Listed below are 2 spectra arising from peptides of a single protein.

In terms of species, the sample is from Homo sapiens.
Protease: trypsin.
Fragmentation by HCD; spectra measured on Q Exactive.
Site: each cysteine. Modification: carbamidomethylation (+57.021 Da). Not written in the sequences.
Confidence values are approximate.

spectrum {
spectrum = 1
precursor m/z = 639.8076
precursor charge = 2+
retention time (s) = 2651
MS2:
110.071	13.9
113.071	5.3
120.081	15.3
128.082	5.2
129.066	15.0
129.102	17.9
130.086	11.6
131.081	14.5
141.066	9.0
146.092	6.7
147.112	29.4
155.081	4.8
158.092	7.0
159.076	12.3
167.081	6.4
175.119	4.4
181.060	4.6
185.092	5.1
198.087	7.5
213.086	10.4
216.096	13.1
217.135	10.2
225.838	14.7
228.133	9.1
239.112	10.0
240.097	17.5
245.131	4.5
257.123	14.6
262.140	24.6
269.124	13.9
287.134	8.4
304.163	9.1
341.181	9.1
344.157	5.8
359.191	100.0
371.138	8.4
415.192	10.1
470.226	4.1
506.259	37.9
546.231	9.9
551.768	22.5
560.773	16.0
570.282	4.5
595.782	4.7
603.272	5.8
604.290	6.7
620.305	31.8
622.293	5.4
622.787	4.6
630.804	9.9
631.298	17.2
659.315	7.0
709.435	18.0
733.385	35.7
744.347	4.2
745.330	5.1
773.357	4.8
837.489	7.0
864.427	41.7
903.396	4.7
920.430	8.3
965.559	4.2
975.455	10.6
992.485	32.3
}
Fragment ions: y1 at 147.11, y2 at 262.14, y3 at 359.19, y4 at 506.26, y5 at 620.31, y6 at 733.39, y7 at 864.43, y8 at 992.49, y9^2 at 560.77, y10^2 at 604.29, b2 at 159.08, b3 at 287.13, b4 at 415.19, b5 at 546.23, b6 at 659.32, b7 at 773.36, b8 at 920.43, y1-H2O at 129.10, y1-NH3 at 130.09, y3-H2O at 341.18, y5-NH3 at 603.27, y8-NH3 at 975.46, y9-H2O^2 at 551.77, y10-NH3^2 at 595.78, b2-H2O at 141.07, b3-H2O at 269.12, b8-NH3 at 903.40, a2 at 131.08, p-H2O^2 at 630.80, p-NH3^2 at 631.30, internal-PD-CO at 185.09, internal-SQ-H2O at 198.09, internal-PD at 213.09, internal-SQ at 216.10, internal-ML-CO at 217.14, internal-LN at 228.13, internal-ML at 245.13, internal-QQ at 257.12, internal-SQQ at 344.16, imm(F) at 120.08
Top hit: ASQQMLNFPDK (confident, 99%)

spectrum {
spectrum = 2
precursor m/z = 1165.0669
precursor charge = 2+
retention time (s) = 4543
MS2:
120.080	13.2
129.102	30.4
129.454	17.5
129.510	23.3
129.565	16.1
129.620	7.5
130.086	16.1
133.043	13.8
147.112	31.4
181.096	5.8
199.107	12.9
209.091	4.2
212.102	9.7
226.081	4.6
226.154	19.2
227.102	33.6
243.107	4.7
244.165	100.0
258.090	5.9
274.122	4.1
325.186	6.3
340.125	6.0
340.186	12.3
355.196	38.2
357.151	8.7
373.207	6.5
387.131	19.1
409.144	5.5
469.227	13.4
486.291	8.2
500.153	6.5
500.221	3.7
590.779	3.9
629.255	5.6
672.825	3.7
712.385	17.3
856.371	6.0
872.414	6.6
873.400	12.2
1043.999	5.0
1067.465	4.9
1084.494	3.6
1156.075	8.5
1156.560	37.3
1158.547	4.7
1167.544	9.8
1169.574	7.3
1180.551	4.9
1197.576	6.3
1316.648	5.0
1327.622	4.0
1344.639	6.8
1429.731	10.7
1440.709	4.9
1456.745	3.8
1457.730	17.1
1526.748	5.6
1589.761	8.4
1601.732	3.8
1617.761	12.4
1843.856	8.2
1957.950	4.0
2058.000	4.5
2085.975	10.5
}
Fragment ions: y1 at 147.11, y2 at 244.17, y3 at 373.21, y4 at 486.29, y6 at 712.39, y7 at 872.41, y12 at 1456.75, b2 at 243.11, b3 at 357.15, b7 at 873.40, b9 at 1084.49, b10 at 1197.58, b11 at 1344.64, b11^2 at 672.83, b12 at 1457.73, b13 at 1617.76, b15 at 1843.86, b17 at 2085.98, y1-H2O at 129.10, y1-NH3 at 130.09, y2-H2O at 226.15, y3-H2O at 355.20, b2-NH3 at 226.08, b3-NH3 at 340.13, b4-NH3 at 500.15, b7-NH3 at 856.37, b9-NH3 at 1067.47, b10-NH3 at 1180.55, b10-NH3^2 at 590.78, b11-NH3 at 1327.62, b12-NH3 at 1440.71, a10 at 1169.57, a11 at 1316.65, a12 at 1429.73, a13 at 1589.76, p-H2O^2 at 1156.08, p-NH3^2 at 1156.56, internal-PE-CO at 199.11, internal-PE-H2O at 209.09, internal-PN at 212.10, internal-PE at 227.10, internal-CP at 258.09, internal-CL at 274.12, internal-PNI at 325.19, internal-PEI at 340.19, internal-CPE at 387.13, internal-PEIE at 469.23, imm(F) at 120.08, imm(C(cam)) at 133.04
Top hit: QNNCLSRPNIFLCPEIEPK (confident, 99%)

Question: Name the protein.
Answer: SWI/SNF complex subunit SMARCC2 (SMARCC2, Q8TAQ2).

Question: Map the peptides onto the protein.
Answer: QNNCLSRPNIFLCPEIEPK (133-151), ASQQMLNFPDK (554-564).

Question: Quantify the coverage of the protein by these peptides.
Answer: 30 out of 1214 residues (2%).